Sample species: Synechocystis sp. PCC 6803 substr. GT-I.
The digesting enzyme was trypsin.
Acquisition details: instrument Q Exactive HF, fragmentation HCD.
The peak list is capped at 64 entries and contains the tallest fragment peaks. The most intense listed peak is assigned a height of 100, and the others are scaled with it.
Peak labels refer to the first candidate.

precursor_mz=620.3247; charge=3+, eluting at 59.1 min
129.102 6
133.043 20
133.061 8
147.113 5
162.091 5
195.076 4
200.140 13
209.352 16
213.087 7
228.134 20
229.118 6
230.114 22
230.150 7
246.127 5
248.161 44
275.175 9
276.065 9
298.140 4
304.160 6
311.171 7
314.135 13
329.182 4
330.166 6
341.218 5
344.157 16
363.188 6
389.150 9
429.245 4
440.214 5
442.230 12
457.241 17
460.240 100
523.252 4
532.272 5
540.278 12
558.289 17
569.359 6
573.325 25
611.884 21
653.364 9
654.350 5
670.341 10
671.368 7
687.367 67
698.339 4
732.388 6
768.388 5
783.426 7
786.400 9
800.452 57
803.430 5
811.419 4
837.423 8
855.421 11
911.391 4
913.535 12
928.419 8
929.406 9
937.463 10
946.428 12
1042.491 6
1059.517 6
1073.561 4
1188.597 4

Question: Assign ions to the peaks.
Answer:
147.113: y1+
248.161: y2+
363.188: y3+
460.240: y4+
573.325: y5+
687.367: y6+
800.452: y7+
913.535: y8+
1073.561: y9+
1188.597: y10+
230.114: b2+
344.157: b3+
457.241: b4+
558.289: b5+
671.368: b6+
786.400: b7+
946.428: b8+
1059.517: b9+
129.102: y1-H2O+
230.150: y2-H2O+
442.230: y4-H2O+
670.341: y6-NH3+
783.426: y7-NH3+
213.087: b2-NH3+
440.214: b4-NH3+
540.278: b5-H2O+
653.364: b6-H2O+
654.350: b6-NH3+
768.388: b7-H2O+
928.419: b8-H2O+
929.406: b8-NH3+
1042.491: b9-NH3+
429.245: a4+
200.140: int NL-CO
228.134: int NL
229.118: int LD
276.065: int DC[Carbamidomethyl]
311.171: int NLT-H2O
314.135: int PDT
329.182: int NLT
330.166: int TLD
341.218: int LLN
389.150: int LDC[Carbamidomethyl]
133.043: Imm-C(cam)

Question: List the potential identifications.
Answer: TQNLTLDC[Carbamidomethyl]LLNLPDTK
Posterior probability: 99%
Runners-up: none

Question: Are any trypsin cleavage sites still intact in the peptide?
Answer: Zero.

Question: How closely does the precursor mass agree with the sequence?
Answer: The calculated m/z comes out at 620.3241, for an error of +0.9 ppm.